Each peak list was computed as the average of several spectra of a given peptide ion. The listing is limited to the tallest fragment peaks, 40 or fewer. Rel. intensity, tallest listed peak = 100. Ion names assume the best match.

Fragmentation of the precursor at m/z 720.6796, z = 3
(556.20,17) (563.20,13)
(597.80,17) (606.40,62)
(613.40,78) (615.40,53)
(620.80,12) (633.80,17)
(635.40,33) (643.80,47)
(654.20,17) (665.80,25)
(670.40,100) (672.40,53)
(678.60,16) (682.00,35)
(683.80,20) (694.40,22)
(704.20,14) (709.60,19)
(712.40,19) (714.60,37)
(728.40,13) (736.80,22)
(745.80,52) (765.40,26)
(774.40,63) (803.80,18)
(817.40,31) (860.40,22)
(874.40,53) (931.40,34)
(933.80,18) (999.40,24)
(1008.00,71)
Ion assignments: 556.20 -> y4, 613.40 -> y5, 615.40 -> b12++, 643.80 -> b13++, 654.20 -> y19+++, 670.40 -> y6, 672.40 -> b14++, 714.60 -> p-H2O+++, 745.80 -> b15++, 765.40 -> b16-H2O++, 774.40 -> b16++, 817.40 -> y7, 860.40 -> b18++, 874.40 -> y8, 931.40 -> y9, 933.80 -> b19++
Candidates, best first:
1. SLTSLSHSTSDLGGFGGDFFK (fairly high, 90%)
Bonds covered: 9 of 20; Order not shown by the fragments: S1-L2, T3-L12, F20-K21

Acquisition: Sample: Danio rerio. Precursors were fragmented using CID. The fragment scans are low resolution (about ±0.5 m/z).